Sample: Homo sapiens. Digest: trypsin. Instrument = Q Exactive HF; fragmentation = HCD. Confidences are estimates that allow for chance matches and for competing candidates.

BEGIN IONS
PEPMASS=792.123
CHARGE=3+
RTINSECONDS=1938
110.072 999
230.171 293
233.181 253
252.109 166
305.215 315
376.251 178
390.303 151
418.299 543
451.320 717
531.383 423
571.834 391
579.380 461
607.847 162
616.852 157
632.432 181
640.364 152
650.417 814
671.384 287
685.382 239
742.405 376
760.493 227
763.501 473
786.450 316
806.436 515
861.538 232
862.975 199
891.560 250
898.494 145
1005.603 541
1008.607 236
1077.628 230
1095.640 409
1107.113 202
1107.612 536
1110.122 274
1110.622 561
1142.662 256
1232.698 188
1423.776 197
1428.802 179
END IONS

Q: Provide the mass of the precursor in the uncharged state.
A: The expression (m/z − 1.00728) × 3 evaluates to 2373.347 Da.

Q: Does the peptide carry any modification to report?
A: Yes. The peptide carries the following: a TMTpro tag on the N-terminus and a TMTpro tag on K15.

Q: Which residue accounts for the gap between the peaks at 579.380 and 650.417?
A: A difference of 71.037 is observed; it matches alanine (A), residue mass 71.037.

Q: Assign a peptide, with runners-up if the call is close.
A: [TMTpro]-LITQTFSHHNQLAQK[TMTpro]
Reliability: 0.99

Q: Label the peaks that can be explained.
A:
y1: 451.320
y2: 579.380
y3: 650.417
y4: 763.501
y5: 891.560
y6: 1005.603
y7: 1142.662
y7^2: 571.834
y8^2: 640.364
b1: 418.299
b2: 531.383
b3: 632.432
b4: 760.493
b5: 861.538
b6: 1008.607
b7: 1095.640
b8: 1232.698
b8^2: 616.852
b9^2: 685.382
b10^2: 742.405
b11^2: 806.436
b12^2: 862.975
b13^2: 898.494
b7-H2O: 1077.628
b8-H2O^2: 607.847
a1: 390.303
precursor-NH3^3: 786.450
internal-HN: 252.109
immonium H: 110.072
intact tag: 305.215